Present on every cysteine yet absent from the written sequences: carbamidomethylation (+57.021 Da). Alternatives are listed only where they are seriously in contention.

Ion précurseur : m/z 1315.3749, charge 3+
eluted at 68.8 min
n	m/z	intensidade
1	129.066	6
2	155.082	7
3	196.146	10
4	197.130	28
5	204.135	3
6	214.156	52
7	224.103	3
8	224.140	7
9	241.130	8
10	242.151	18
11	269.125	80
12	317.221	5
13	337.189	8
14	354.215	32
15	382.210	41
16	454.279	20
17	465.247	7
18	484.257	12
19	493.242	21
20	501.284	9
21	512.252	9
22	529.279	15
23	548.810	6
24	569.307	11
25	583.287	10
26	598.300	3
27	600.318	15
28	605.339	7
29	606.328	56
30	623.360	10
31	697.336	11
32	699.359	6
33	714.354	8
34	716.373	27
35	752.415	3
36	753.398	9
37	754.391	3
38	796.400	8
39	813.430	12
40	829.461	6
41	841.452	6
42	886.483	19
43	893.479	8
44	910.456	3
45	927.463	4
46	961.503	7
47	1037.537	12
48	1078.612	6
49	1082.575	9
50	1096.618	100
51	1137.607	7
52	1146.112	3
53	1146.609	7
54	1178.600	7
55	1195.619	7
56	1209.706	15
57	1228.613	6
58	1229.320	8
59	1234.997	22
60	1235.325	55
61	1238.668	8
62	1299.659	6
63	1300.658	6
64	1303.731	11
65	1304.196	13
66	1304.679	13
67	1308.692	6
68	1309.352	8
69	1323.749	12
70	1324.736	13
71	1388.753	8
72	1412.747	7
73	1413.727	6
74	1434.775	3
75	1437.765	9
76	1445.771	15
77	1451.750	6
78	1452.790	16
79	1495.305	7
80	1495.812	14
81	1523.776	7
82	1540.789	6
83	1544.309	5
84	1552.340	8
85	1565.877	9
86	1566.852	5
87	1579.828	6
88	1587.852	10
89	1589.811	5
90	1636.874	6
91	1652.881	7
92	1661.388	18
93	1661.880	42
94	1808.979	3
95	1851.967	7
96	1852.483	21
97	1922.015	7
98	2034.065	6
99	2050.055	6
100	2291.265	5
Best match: QLPGNIFANVNGLMAIQLQNNQLENLPLGIFDHLGK
Match probability: 0.99
Mods: none; Cleavages seen: 23 of 35; From protein: Leucine-rich repeat-containing protein 15 (LRRC15, Q8TF66); Residues: 379-414; Residues the ladder does not order: Q1-L2, P3-I6, G12-A15, Q17-L18, N20-Q22, P27-L28, G35-K36
Peak labels:
* 1096.618 = y10+
* 269.125 = internal PGN
* 606.328 = b6-NH3+
* 1235.325 = y34+++ 13C
* 214.156 = a2+
* 1661.880 = y30++ 13C
* 382.210 = internal LPGN
* 716.373 = y6+
* 1234.997 = y34+++
* 493.242 = b5-NH3+
* 1852.483 = y34++ 13C
* 454.279 = y4+
* 886.483 = y8+
* 242.151 = b2+
* 1661.388 = y30++
* 1452.790 = y13+
* 529.279 = internal PGNIF
* 1445.771 = y26++
* 1209.706 = y11+
* 600.318 = internal PGNIFA
* 1495.812 = y27++ 13C
* 1323.749 = y12+
* 484.257 = internal QLQN
* 1037.537 = b10-NH3+
* 569.307 = y5+
* 1587.852 = y29++
* 623.360 = b6+
* 1565.877 = y14+
* 753.398 = b7-NH3+
* 1552.340 = y28++
* 1388.753 = y25++
* 1309.352 = parent-H2O+++
* 224.140 = b2-H2O+
* 1137.607 = y20-NH3++
* 1851.967 = y34++
* 155.082 = internal PG
* 1922.015 = y17+
* 1146.609 = y20++ 13C
* 605.339 = b6-H2O+
* 961.503 = y17++
* 1652.881 = y30-NH3++
* 1523.776 = b15-NH3+
* 1495.305 = y27++
* 841.452 = b8+
* 829.461 = y7+
* 1636.874 = b16-NH3+
* 548.810 = y10++
* 2050.055 = y18+
* 699.359 = y6-NH3+
* 1078.612 = y10-H2O+
* 1451.750 = b14-H2O+
* 1540.789 = b15+
* 317.221 = y3+
* 752.415 = b7-H2O+
* 1146.112 = y20++
* 1434.775 = y13-H2O+
* 204.135 = y2+

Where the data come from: Organism(s): Homo sapiens. The enzyme used for digestion was trypsin. Spectra were acquired by HCD fragmentation.